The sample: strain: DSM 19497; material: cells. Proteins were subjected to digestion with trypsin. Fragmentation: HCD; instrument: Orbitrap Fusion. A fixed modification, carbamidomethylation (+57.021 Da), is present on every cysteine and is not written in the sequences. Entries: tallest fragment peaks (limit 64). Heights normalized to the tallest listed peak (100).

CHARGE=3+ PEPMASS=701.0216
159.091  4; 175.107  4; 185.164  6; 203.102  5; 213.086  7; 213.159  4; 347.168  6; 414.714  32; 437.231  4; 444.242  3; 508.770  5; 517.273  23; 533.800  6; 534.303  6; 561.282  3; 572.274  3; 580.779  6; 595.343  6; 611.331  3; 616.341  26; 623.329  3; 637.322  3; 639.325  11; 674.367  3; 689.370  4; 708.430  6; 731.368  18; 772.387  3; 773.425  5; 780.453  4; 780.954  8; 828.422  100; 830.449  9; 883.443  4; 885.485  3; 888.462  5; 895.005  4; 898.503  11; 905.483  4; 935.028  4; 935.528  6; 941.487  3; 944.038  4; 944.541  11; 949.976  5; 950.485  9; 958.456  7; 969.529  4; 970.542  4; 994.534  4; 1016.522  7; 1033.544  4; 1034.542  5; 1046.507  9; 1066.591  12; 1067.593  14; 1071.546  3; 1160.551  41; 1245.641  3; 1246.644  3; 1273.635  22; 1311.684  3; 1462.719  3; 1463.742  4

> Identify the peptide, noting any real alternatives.
1. TTWLHPFYNLPDVGIGDR 99%

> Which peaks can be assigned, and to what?
159.091	imm. W
175.107	a2
203.102	b2
213.086	internal PD
347.168	y3
414.714	y8^2
437.231	internal WLH
517.273	y5
580.779	b9^2
611.331	a5
616.341	y6
637.322	b10^2
639.325	b5
731.368	y7
828.422	y8
883.443	b7
949.976	y16^2
950.485	y16^2+i
1046.507	b8
1160.551	b9
1245.641	a10
1246.644	a10+i
1273.635	b10
1462.719	y13

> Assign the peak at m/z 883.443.
At m/z 883.443: b7, corresponding to the first 7 residues (TTWLHPF), charge 1+.

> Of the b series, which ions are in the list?
b2, b5, b7, b8, b9 and b10.

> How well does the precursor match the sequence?
Theoretical m/z = 701.0216, thus error = 0.0 ppm.